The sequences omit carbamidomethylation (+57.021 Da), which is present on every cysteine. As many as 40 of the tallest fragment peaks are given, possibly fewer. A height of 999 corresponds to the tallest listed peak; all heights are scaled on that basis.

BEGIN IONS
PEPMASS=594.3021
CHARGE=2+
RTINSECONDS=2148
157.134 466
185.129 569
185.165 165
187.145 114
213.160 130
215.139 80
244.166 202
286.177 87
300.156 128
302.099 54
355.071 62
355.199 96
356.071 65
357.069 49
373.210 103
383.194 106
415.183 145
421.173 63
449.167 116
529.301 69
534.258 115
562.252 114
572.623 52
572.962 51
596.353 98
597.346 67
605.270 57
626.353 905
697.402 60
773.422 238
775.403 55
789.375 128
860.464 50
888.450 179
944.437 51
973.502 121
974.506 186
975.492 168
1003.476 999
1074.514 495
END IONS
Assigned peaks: 244.17 (y2 +PK), 373.21 (y3 +E), 529.30 (y5 +GV), 626.35 (y6 +P), 773.42 (y7 +F), 888.45 (y8 +D), 1003.48 (y9 +D), 1074.51 (y10 +A), 185.13 (b2 +IA), 300.16 (b3 +D), 415.18 (b4 +D), 562.25 (b5 +F), 944.44 (b9), 355.20 (y3-H2O), 157.13 (a2), 534.26 (a5), 302.10 (int. ADD), 383.19 (int. PGVE), 449.17 (int. ADDF)
Assignment: IADDFPGVEPK, probability 0.99
Mass error: +2.2 ppm | Bonds covered: 8 of 10 | Protein's organism: Homo sapiens | Observed mass: 1186.590 Da | Order not fixed by the main ion series: G7-V8, P10-K11

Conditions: The sample comes from Homo sapiens. Fragmented by HCD.